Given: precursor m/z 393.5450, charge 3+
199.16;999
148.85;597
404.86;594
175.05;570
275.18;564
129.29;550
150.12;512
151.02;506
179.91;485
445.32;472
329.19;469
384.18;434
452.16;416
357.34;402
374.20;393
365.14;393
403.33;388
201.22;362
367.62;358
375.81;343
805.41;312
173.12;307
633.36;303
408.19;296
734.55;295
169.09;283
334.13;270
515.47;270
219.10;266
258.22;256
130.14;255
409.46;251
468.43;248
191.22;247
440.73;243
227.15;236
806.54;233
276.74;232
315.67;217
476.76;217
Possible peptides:
- LLM(ox)ATGSDKAR: 99%
Molecular formula: C48H87N15O17S
Calculated mass: 1177.6125 Da
Mass error: +0.6 ppm
Bond coverage: 4 of 10
Observed mass: 1177.613 Da
Residues whose order the peaks leave open: M3-A4, G6-A10
Interpreted peaks: 175.05 y1; 199.16 a2; 227.15 b2; 367.62 y7(2+); 374.20 b3 or y3; 403.33 y8(2+) or b8(2+); 445.32 b4; 476.76 y9(2+); 633.36 y6; 805.41 y8 or b8

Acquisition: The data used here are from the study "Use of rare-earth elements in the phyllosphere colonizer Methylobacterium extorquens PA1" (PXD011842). Sample from Methylorubrum extorquens PA1. Recorded for this sample: strain: PA1; material: bacterial cells. The peptides result from digestion with trypsin. Fragment spectra were generated by HCD and measured on Orbitrap Fusion. Expect fragment mass errors of up to 0.5 m/z.